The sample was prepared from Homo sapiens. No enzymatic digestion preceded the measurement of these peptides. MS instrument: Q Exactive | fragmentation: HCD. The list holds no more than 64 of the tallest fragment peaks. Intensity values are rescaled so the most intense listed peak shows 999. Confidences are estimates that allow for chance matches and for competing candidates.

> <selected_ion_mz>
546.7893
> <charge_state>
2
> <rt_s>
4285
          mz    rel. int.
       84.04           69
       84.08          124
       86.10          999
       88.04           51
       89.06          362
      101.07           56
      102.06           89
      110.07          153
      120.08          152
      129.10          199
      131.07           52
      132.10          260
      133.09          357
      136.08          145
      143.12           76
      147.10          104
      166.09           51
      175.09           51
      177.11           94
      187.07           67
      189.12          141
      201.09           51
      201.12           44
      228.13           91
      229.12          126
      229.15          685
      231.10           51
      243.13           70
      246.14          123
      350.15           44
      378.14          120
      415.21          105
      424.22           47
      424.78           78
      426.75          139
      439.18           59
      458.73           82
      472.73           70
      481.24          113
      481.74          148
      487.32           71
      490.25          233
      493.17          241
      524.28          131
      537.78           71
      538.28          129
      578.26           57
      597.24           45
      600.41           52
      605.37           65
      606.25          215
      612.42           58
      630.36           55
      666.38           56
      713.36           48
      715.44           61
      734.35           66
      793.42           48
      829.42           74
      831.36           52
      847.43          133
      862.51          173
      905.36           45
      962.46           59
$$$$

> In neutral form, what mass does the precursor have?
It comes to 1091.564 Da, via (m/z − 1.00728) × 2.

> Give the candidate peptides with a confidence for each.
  (pyro)-QEHDLKLNL	99%

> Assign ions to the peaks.
- 132.10: y1 +L
- 246.14: y2 +N
- 487.32: y4 +KL
- 600.41: y5 +L
- 715.44: y6 +D
- 426.75: y7²⁺ +H
- 378.14: b3 +(pyro)-QEH
- 493.17: b4 +D
- 606.25: b5 +L
- 734.35: b6 +K
- 847.43: b7 +L
- 424.22: b7²⁺
- 481.24: b8²⁺ +N
- 228.13: y2-H2O
- 229.12: y2-NH3
- 829.42: b7-H2O
- 415.21: b7-H2O²⁺
- 472.73: b8-NH3²⁺
- 84.04: a1
- 350.15: a3
- 578.26: a5
- 537.78: parent-H2O²⁺
- 538.28: parent-NH3²⁺
- 84.08: imm(K-NH3)
- 86.10: imm(L/I)
- 88.04: imm(D)
- 101.07: imm(Q)
- 102.06: imm(E)
- 110.07: imm(H)

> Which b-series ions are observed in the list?
b3, b4, b5, b6, b7 and b8.

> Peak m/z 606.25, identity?
The signal at m/z 606.25 corresponds to b5, namely the first 5 residues (QEHDL), charge 1+.